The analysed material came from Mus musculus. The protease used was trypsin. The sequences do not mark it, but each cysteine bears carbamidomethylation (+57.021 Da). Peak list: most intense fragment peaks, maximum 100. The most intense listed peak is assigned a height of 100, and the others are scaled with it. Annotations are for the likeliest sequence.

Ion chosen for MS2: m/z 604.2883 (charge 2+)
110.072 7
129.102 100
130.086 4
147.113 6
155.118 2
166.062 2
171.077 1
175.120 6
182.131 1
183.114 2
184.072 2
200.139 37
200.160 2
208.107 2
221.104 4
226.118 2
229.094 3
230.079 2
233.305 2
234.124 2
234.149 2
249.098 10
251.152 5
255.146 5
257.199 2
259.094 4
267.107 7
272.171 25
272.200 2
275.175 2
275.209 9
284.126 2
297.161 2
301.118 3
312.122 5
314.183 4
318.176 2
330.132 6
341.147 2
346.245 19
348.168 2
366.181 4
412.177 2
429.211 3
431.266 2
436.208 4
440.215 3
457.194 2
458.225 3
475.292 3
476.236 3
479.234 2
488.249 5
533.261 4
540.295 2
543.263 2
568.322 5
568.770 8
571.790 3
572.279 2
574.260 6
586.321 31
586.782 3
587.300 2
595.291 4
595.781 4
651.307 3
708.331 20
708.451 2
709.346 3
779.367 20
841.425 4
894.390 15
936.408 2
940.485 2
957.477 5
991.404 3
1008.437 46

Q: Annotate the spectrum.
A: y1+ +R 175.12, y2+ +P 272.17, y4+ +SE 488.25, y5+ +Y 651.31, y6+ +G 708.33, y7+ +A 779.37, y8+ +D 894.39, y9+ +N 1008.44, y10++ +K 568.77, b2+ +AK 200.14, b3+ +N 314.18, b4+ +D 429.21, b9+ 936.41, y2-NH3+ 255.15, y9-NH3+ 991.40, b2-H2O+ 182.13, b2-NH3+ 183.11, b4-NH3+ 412.18, p-H2O++ 595.29, p-NH3++ 595.78

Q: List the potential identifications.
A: AKNDAGYSEPR
Probability: 99%

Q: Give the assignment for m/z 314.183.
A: The ion b3+ gives the peak at m/z 314.183; it corresponds to the first 3 residues (AKN), charge 1+.

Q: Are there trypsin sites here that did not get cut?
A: Count: 1. Location: after K2.